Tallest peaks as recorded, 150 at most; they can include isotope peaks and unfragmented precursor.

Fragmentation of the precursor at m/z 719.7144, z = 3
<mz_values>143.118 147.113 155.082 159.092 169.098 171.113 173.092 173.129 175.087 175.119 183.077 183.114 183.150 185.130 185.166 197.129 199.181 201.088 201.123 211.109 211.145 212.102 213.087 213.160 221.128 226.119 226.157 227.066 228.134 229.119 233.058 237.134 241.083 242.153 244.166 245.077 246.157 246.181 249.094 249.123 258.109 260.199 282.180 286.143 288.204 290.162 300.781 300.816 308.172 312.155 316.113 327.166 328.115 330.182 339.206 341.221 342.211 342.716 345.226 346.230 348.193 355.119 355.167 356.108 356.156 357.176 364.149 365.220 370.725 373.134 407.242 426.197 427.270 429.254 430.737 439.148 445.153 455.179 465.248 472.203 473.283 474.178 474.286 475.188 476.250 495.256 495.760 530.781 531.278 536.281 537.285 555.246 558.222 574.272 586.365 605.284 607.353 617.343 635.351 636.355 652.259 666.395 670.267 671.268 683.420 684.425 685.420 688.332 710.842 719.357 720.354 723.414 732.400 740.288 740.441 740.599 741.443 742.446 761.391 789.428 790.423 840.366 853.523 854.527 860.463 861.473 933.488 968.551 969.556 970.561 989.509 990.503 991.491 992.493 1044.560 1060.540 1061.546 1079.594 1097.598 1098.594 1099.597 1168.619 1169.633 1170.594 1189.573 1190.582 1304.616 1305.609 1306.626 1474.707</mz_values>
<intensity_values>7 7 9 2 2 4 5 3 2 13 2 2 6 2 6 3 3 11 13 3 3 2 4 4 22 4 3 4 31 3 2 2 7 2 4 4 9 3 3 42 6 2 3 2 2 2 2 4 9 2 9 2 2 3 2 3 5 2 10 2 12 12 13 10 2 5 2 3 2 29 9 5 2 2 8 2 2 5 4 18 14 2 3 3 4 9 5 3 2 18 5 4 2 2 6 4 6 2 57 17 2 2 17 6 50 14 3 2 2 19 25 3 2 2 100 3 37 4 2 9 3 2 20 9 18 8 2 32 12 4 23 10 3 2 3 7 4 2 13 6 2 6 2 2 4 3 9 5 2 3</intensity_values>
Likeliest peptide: GIHVEVPGAEAEN(deam)LGPLQVAR (confidence 99%)
Modifications: deamidation on N13; Calculated mass: 2156.1226 Da; Backbone bonds with an ion: 19 of 20; Species: Rattus norvegicus; Neutral mass: 2156.121 Da
Fragment assignments: 143.118 -> a2; 155.082 -> int PG; 171.113 -> b2; 173.092 -> int AE-CO; 175.119 -> y1; 183.077 -> int AE-H2O; 183.150 -> int PL-CO; 197.129 -> int VP; 201.088 -> int AE; 201.123 -> int VE-CO; 211.109 -> int VE-H2O; 211.145 -> int PL; 226.119 -> int PGA; 227.066 -> int EN(deam)-H2O; 228.134 -> int QV; 229.119 -> int VE; 237.134 -> int HV; 245.077 -> int EN(deam); 246.157 -> y2; 258.109 -> int GAE; 290.162 -> b3-H2O; 308.172 -> b3; 316.113 -> int AEN(deam); 339.206 -> int PLQ; 341.221 -> int LQV; 342.211 -> y6++; 342.716 -> y6++ M+1; 345.226 -> y3; 346.230 -> y3 M+1; 370.725 -> y7++; 407.242 -> b4; 426.197 -> int PGAEA; 427.270 -> y8++; 430.737 -> b9++; 465.248 -> int HVEV; 473.283 -> y4; 474.286 -> y4 M+1; 495.256 -> b10++; 495.760 -> b10++ M+1; 530.781 -> b11++; 531.278 -> b11++ M+1; 536.281 -> b5; 537.285 -> b5 M+1; 586.365 -> y5; 607.353 -> a6; 617.343 -> b6-H2O; 635.351 -> b6; 636.355 -> b6 M+1; 666.395 -> y6-NH3; 683.420 -> y6; 684.425 -> y6 M+1; 723.414 -> y7-NH3; 732.400 -> b7; 740.441 -> y7; 741.443 -> y7 M+1; 742.446 -> y7 M+2; 789.428 -> b8; 853.523 -> y8; 854.527 -> y8 M+1; 860.463 -> b9; 861.473 -> b9 M+1; 968.551 -> y9; 969.556 -> y9 M+1; 970.561 -> y9 M+2; 989.509 -> b10; 1060.540 -> b11; 1061.546 -> b11 M+1; 1079.594 -> y10-H2O; 1097.598 -> y10; 1098.594 -> y10 M+1; 1099.597 -> y10 M+2; 1168.619 -> y11; 1169.633 -> y11 M+1; 1189.573 -> b12; 1190.582 -> b12 M+1; 1304.616 -> b13; 1305.609 -> b13 M+1; 1474.707 -> b15

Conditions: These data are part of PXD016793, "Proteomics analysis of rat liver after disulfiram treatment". The analysed material came from Rattus norvegicus. The sample: strain: Sprague-Dawley; material: liver; treatment: none (standard diet alone); dose: 0 mg/kg body weight; medium: standard diet; time: 12 weeks. enzyme=trypsin. Instrument: Q Exactive (fragmentation by HCD).